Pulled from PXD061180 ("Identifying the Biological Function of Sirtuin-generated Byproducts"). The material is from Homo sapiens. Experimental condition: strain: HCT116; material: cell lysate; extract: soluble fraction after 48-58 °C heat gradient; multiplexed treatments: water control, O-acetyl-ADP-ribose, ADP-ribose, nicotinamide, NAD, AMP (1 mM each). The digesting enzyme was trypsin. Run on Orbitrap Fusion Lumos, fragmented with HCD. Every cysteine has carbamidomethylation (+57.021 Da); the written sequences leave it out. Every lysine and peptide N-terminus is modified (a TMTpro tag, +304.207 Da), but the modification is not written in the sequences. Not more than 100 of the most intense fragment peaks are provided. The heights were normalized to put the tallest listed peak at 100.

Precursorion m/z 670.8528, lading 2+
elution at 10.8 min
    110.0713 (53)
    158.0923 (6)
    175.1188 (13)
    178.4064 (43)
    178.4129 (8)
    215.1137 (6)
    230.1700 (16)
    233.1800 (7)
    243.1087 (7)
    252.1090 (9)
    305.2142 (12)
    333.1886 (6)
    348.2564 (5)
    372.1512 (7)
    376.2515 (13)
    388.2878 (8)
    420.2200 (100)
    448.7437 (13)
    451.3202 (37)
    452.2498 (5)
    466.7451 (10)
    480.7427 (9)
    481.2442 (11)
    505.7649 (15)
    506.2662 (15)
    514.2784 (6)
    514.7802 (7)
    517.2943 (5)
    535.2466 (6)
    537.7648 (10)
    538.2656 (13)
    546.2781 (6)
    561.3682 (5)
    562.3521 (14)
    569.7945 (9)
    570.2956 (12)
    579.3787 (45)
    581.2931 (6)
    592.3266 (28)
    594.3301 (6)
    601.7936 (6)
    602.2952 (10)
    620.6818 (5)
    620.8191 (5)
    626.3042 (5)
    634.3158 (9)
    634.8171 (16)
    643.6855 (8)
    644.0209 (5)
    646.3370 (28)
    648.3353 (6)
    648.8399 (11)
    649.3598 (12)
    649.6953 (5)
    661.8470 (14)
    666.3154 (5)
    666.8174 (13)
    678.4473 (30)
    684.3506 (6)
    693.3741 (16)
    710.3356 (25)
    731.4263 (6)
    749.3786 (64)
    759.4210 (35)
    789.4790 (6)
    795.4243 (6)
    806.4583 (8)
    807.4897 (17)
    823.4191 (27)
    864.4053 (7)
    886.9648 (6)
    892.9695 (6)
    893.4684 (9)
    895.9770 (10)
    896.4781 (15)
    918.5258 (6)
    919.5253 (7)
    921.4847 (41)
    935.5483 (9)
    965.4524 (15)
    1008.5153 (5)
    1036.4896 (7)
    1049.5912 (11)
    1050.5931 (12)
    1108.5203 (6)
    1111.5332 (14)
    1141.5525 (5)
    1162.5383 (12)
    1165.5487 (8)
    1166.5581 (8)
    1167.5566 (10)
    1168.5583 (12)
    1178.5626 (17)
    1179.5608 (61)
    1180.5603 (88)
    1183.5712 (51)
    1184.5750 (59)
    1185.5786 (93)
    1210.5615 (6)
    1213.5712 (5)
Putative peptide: ATDTLDSTGR (prob. 99%)
Modified residues: only the fixed ones
Formula: C48[13C]7H94N14[15N]2O22
Monoisotopic mass: 1339.6904 Da
Precursor mass error: +0.5 ppm
Explained intensity: 23%
Organism: Homo sapiens
Order taken from the database: T8-G9
Assignments: 420.2200 y4, 749.3786 y7, 921.4847 b6, 592.3266 b3, 693.3741 b4, 965.4524 y9, 661.8470 precursor-H2O++, 175.1188 y1, 376.2515 b1, 305.2142 whole tag, 806.4583 b5, 864.4053 y8, 215.1137 y2-NH3, 158.0923 y1-NH3, 648.3353 y6, 535.2466 y5, 333.1886 y3, 1008.5153 b7, 348.2564 a1